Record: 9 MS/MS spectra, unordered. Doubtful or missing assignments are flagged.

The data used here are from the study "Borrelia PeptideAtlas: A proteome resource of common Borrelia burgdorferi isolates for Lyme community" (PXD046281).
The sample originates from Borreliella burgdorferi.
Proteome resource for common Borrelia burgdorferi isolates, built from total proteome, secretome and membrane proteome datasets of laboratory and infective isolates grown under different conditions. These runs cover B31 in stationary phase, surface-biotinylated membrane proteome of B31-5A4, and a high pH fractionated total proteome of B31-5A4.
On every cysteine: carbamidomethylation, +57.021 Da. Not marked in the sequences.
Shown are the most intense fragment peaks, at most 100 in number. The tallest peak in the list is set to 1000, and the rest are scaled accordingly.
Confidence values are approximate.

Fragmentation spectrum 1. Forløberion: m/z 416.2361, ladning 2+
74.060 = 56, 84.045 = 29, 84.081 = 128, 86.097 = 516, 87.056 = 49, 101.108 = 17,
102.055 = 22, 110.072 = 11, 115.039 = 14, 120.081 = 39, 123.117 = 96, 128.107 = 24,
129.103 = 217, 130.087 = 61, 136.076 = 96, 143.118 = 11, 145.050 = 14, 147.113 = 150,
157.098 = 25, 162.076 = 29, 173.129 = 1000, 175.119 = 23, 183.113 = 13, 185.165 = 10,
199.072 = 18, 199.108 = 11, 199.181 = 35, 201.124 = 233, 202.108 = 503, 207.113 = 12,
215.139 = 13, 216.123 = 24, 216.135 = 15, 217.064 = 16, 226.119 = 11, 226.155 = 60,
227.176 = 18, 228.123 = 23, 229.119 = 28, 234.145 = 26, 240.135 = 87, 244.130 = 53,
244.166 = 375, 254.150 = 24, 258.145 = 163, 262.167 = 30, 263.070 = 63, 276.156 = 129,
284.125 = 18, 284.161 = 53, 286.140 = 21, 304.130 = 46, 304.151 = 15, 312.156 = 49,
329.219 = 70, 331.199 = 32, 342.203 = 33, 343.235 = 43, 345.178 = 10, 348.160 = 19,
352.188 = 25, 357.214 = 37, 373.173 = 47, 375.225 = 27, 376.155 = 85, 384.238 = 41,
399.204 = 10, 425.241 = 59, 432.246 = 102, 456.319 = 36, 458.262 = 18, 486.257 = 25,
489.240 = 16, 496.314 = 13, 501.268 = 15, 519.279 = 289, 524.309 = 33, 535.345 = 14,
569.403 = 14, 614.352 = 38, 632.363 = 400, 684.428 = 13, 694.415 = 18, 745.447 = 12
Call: M[Oxidation]DILVPK, probability 99%
Observed mass: 830.458 Da
Residues the ladder does not order: none
Interpreted peaks: imm. K-NH3 (84.08), imm. L/I (86.10), imm. K (101.11), y1-H2O (129.10), y1-NH3 (130.09), y1 (147.11), b2-CH4SO (199.07), y2-H2O (226.16), y2 (244.17), b2 (263.07), b3-CH4SO (312.16), internal DIL (342.20), y3 (343.24), a3 (348.16), b3 (376.16), precursor-CH4SO^2 (384.24), b4-CH4SO (425.24), y4 (456.32), b4 (489.24), b5-CH4SO (524.31), y5 (569.40), y6 (684.43)

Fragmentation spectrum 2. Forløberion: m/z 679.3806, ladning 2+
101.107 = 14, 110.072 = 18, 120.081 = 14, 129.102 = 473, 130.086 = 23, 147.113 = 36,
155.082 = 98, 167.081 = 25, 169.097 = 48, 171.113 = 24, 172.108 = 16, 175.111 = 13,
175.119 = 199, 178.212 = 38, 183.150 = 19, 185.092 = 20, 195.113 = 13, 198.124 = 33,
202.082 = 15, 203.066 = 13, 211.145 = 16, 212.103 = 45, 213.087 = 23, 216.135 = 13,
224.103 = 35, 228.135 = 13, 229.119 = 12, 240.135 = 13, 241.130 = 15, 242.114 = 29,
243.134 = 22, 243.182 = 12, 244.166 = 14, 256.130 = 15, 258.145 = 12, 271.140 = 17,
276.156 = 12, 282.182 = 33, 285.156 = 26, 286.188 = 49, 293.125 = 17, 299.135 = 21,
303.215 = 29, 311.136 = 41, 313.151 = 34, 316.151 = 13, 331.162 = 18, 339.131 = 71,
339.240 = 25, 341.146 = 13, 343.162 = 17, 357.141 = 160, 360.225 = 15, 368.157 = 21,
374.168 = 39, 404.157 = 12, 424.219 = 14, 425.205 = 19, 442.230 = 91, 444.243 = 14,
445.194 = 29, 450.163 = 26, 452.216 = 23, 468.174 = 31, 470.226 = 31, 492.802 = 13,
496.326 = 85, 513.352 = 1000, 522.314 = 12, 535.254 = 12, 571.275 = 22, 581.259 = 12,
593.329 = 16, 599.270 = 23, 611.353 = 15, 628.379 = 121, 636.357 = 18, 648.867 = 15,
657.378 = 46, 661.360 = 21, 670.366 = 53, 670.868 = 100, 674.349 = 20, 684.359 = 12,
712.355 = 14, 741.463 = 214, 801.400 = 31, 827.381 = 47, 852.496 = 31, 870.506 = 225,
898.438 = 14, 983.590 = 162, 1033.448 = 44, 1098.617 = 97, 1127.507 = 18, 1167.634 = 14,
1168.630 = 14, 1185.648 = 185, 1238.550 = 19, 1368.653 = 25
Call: no confident match
Observed mass: 1356.747 Da

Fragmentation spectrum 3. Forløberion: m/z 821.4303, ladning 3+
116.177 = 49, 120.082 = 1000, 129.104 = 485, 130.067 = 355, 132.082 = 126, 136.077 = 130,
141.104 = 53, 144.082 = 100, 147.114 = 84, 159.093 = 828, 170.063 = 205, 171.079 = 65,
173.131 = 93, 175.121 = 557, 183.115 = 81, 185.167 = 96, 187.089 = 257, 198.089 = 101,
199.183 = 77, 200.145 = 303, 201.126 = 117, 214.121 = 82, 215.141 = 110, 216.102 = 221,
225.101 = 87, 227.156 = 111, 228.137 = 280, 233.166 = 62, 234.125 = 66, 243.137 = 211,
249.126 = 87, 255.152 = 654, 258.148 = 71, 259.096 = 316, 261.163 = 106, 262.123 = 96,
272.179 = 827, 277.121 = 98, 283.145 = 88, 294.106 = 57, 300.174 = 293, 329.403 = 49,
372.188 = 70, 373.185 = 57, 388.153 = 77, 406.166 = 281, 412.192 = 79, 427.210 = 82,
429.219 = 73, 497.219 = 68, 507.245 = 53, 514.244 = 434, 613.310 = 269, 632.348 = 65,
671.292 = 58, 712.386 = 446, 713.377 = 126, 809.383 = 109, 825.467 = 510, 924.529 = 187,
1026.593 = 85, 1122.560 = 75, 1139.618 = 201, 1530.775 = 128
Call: unidentified
Observed mass: 2461.269 Da

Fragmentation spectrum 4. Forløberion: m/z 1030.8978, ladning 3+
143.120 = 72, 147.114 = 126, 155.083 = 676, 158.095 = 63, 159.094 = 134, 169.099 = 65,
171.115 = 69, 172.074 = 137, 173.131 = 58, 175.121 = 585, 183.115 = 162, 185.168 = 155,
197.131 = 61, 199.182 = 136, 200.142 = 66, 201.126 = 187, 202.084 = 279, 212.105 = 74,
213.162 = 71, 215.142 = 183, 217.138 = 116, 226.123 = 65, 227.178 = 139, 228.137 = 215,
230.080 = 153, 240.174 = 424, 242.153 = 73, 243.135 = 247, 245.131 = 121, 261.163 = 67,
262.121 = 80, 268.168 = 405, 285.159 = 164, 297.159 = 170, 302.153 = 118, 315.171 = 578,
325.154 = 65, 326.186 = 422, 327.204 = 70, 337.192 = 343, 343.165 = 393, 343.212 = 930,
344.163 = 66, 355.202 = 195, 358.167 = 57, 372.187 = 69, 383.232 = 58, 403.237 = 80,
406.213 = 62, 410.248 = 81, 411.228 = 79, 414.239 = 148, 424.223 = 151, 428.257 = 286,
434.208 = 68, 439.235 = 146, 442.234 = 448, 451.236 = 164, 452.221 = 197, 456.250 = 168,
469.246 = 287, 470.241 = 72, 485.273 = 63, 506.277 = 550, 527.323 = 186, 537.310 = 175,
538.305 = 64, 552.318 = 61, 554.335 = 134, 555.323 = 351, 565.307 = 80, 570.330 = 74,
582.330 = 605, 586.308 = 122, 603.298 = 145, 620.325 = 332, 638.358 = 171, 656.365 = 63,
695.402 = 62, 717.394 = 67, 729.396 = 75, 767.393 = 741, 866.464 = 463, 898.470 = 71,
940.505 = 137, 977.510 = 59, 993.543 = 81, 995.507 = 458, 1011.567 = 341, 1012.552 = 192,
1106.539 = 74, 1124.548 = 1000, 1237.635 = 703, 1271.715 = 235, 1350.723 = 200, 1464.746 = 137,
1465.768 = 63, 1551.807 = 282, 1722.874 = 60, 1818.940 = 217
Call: unknown
Observed mass: 3089.672 Da

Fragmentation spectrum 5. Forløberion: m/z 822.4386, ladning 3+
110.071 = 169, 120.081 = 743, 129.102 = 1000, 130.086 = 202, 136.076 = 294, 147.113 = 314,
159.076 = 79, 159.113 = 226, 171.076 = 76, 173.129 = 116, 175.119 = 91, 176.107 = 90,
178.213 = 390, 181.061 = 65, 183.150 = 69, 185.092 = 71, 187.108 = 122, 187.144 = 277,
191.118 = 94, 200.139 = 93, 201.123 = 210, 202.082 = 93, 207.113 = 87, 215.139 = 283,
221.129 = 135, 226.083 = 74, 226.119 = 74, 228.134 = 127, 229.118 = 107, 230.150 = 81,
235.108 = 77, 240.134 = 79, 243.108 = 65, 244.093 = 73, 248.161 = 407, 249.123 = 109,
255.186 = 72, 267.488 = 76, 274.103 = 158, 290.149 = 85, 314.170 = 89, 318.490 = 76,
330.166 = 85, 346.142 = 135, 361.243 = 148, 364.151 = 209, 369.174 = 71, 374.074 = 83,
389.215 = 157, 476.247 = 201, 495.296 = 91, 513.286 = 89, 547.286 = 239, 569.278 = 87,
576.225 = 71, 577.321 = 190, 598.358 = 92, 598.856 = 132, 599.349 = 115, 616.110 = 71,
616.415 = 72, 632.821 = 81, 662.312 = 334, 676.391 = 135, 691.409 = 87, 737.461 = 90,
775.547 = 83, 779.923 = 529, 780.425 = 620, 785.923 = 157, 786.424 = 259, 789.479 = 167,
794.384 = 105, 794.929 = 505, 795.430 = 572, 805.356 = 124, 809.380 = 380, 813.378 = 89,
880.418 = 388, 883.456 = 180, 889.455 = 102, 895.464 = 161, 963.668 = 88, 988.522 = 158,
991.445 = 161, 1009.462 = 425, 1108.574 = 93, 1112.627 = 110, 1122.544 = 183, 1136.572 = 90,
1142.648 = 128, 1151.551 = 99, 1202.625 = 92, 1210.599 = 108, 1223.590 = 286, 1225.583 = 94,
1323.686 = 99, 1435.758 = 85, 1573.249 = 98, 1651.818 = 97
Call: VKLTVSADLNTVTLEAFDASNQK with an M+1 precursor, probability 90%
Observed mass: 2464.294 Da (M+1 peak)
Residues the ladder does not order: V1-T11, N21-Q22
Interpreted peaks: imm. F (120.08), y1-H2O (129.10), y1-NH3 (130.09), y1 (147.11), internal SAD (274.10), internal LEA (314.17), y3 (389.22), y4 (476.25), y5 (547.29), y6 (662.31), y7 (809.38), y8 (880.42), y9-H2O (991.45), y9 (1009.46), y10 (1122.54), b11 (1142.65), y11 (1223.59)

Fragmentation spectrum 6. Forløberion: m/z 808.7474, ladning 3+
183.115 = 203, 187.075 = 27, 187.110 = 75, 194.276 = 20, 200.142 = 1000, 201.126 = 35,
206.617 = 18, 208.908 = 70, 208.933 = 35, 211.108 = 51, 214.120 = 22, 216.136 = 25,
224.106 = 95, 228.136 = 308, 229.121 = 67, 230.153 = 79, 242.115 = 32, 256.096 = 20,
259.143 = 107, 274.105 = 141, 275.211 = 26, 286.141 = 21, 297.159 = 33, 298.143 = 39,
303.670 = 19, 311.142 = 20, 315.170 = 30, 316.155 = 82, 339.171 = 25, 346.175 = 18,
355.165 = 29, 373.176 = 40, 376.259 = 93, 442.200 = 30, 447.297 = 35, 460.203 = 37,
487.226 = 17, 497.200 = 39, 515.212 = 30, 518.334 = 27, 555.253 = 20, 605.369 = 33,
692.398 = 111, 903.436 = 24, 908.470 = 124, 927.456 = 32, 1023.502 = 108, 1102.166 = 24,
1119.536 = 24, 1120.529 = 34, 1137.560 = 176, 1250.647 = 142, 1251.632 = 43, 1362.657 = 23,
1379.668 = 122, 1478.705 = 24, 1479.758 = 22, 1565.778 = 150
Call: [Acetyl]-NISKSGEVSVELNDTDSSAATKK with an M+2 precursor, probability 70%; NISK[Acetyl]SGEVSVELNDTDSSAATKK with an M+2 precursor, probability 30%
These differ only in where the modification sits.
Observed mass: 2423.220 Da (M+2 peak)
Interpreted peaks for the first candidate: internal SGE-H2O (256.10), internal SGE (274.11), y2 (275.21), internal GEV (286.14), internal EVS-H2O (298.14), b6^2 (315.17), internal EVS (316.16), b3-H2O (339.17), internal SGEV (373.18), y3 (376.26), y4 (447.30), y5 (518.33), y6 (605.37), y7 (692.40), y9 (908.47), b9-NH3 (927.46), y10 (1023.50), y11-H2O (1119.54), y11-NH3 (1120.53), y11 (1137.56), y12 (1250.65), y12 13C (1251.63), y13-NH3 (1362.66), y13 (1379.67), y15 (1565.78)

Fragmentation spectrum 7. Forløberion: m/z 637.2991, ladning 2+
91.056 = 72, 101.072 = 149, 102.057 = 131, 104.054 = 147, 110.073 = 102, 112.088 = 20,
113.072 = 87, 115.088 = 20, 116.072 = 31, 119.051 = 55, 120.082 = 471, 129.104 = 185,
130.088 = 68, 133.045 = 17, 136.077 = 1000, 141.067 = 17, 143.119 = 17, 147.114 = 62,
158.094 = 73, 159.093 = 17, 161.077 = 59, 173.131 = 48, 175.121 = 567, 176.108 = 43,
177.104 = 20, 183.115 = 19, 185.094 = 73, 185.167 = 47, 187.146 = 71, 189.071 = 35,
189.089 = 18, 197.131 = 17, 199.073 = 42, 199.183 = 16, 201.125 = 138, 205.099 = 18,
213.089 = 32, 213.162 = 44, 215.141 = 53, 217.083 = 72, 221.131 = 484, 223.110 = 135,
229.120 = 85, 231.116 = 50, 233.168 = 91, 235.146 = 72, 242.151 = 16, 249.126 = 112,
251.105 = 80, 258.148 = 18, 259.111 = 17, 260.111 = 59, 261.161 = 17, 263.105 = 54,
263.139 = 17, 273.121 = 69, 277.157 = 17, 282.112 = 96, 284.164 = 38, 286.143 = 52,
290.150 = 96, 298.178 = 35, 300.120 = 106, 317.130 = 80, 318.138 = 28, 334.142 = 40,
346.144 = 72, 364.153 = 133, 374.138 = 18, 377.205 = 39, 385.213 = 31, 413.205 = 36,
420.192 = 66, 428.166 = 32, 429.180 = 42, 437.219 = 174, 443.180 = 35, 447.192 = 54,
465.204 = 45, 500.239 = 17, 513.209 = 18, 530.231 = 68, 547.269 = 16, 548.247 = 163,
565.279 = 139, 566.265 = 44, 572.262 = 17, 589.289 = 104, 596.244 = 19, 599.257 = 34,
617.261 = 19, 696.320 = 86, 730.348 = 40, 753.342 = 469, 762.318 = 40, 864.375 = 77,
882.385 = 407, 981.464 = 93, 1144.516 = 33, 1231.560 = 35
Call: not identified
Observed mass: 1272.584 Da

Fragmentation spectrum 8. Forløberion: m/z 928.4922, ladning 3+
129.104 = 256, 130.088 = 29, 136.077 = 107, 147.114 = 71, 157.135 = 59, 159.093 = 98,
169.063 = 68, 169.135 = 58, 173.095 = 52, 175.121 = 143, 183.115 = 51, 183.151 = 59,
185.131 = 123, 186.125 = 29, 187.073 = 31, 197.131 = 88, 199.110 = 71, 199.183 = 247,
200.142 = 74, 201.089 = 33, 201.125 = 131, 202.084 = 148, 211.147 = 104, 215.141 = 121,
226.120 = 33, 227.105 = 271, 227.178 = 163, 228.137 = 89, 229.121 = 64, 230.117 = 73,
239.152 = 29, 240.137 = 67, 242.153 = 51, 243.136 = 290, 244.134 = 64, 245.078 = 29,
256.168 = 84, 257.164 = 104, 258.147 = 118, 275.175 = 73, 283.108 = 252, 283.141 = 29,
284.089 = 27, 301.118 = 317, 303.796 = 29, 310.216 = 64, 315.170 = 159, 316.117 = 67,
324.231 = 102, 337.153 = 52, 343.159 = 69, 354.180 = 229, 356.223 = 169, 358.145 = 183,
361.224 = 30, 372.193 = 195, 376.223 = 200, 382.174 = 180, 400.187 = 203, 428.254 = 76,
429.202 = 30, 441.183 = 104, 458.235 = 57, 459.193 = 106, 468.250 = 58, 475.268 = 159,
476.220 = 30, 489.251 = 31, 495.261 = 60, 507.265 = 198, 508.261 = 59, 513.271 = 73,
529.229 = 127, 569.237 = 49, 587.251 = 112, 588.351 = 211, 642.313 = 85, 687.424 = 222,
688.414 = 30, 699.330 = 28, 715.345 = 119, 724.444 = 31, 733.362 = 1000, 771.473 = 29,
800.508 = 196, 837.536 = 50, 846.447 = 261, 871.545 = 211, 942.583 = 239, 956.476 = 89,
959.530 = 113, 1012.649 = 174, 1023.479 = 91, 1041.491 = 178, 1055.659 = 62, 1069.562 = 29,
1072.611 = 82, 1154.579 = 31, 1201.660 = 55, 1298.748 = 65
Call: EGNVIDADNLISN[Deamidated]LIELIIPEMTQK, probability 60%; EGNVIDADNLISNLIELIIPEMTQK with an M+1 precursor, probability 35%
The 1 Da shift has two readings: isotope or deamidation.
Observed mass: 2782.455 Da
Interpreted peaks for the first candidate: y1-H2O (129.10), y1-NH3 (130.09), y1 (147.11), b2-H2O (169.06), b2 (187.07), y2-H2O (257.16), y2-NH3 (258.15), y2 (275.18), b3-H2O (283.11), b3-NH3 (284.09), b3 (301.12), internal IIP (324.23), internal DNL (343.16), internal LIE (356.22), internal PEM (358.15), a4 (372.19), y3 (376.22), b4-H2O (382.17), b4 (400.19), internal NLIS (428.25), internal PEMT (459.19), y4-H2O (489.25), b5-H2O (495.26), y4 (507.27), y4 13C (508.26), b5 (513.27), internal PEMTQ (587.25), b7 (699.33), y6-H2O (715.35), y6 (733.36), y7 (846.45), y8 (959.53), b10-H2O (1023.48), b10 (1041.49), y9 (1072.61), b11 (1154.58), y10 (1201.66)

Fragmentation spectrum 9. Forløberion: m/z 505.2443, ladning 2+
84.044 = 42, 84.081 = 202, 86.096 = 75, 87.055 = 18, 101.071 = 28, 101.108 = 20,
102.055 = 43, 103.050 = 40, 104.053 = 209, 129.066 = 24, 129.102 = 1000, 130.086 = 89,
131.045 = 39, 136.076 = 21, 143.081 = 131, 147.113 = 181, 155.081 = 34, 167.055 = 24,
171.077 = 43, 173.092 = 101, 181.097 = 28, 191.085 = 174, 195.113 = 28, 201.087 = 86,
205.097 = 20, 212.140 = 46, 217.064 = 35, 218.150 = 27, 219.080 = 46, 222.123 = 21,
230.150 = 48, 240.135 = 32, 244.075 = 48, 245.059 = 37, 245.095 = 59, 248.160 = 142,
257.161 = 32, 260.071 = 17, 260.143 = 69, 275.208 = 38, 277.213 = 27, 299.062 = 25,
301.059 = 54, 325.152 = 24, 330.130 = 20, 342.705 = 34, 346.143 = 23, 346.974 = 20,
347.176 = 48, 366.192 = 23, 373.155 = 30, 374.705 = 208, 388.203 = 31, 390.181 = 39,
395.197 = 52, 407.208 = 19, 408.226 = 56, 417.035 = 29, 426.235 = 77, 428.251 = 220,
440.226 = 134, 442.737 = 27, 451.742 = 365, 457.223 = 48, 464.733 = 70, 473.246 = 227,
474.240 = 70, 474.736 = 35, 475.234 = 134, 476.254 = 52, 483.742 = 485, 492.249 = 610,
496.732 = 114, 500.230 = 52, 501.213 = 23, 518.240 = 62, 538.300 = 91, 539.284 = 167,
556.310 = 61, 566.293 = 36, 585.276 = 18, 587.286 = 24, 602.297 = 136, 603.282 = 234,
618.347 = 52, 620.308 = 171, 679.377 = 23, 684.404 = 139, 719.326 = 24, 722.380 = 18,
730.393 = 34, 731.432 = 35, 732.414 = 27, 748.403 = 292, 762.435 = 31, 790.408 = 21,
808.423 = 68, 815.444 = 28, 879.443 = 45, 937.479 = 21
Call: [Acetyl]-SMKQPM[Oxidation]TK with an M+1 precursor, probability 90%
Observed mass: 1008.474 Da (M+1 peak)
Residues the ladder does not order: none
Interpreted peaks: imm. Q-NH3 (84.04), imm. K-NH3 (84.08), imm. Q (101.07), imm. K (101.11), a1 (102.06), imm. M (104.05), y1-H2O (129.10), y1-NH3 (130.09), y1 (147.11), y2-H2O (230.15), y2 (248.16), y6-CH4SO^2 (342.71), internal PM[Oxidation]T (346.14), y6-NH3^2 (366.19), internal QPM[Oxidation] (373.16), y6^2 (374.71), internal MKQ (388.20), y3 (395.20), y7-CH4SO^2 (408.23), y4-CH4SO (428.25), y7^2 (440.23), y4-H2O (474.24), y4 (492.25), y5-CH4SO (556.31), y5-H2O (602.30), y5-NH3 (603.28), y5 (620.31), y6-CH4SO (684.40), y6-H2O (730.39), y6 (748.40), y7-CH4SO (815.44), y7 (879.44)